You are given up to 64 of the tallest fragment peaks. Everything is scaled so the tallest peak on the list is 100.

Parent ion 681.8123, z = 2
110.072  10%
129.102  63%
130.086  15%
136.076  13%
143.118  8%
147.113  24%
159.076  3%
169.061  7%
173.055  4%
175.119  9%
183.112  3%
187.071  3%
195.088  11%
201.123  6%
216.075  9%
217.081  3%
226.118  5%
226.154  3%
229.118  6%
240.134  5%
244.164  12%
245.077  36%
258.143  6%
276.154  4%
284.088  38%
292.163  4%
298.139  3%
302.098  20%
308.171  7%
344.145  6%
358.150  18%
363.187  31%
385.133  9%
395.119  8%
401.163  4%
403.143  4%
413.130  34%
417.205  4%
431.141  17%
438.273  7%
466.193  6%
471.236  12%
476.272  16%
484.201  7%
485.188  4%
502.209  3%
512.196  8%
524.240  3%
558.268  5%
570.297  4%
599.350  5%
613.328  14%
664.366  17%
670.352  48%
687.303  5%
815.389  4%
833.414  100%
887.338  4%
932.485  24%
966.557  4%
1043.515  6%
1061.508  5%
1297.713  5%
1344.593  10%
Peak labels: 147.11 [y1], 276.15 [y2], 363.19 [y3], 476.27 [y4], 613.33 [y5], 670.35 [y6], 833.41 [y7], 417.21 [y7²⁺], 932.49 [y8], 187.07 [b2], 302.10 [b3], 431.14 [b4], 129.10 [y1-H2O], 130.09 [y1-NH3], 258.14 [y2-H2O], 1043.52 [y9-H2O], 169.06 [b2-H2O], 284.09 [b3-H2O], 413.13 [b4-H2O], 512.20 [b5-H2O], 159.08 [a2], 403.14 [a4], 173.06 [internal-GD], 183.11 [internal-IS-H2O], 195.09 [internal-GH], 201.12 [internal-IS], 217.08 [internal-SE], 229.12 [internal-EV], 245.08 [internal-DE], 308.17 [internal-GHI], 344.15 [internal-DEV], 358.15 [internal-YGH], 401.16 [internal-GDEV], 471.24 [internal-YGHI], 110.07 [imm. H], 136.08 [imm. Y]
Rank 1: EGDEVYGHISEK (99%)
Chemical formula: C58H87N15O23 | Calculated mass: 1361.6099 Da | Error: +0.1 ppm | Bonds covered: 10 of 11 | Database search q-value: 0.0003 | Order not shown by the fragments: E1-G2

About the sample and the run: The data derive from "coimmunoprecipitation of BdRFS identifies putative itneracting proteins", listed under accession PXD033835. The sample was taken from Brachypodium distachyon. Conditions of this sample: material: leaf; health: healthy; extract: co-immunoprecipitation eluate, in-gel trypsin digest. The digestion used trypsin. MS instrument: Q Exactive HF. Note that fragments of known charge are reported as if singly charged.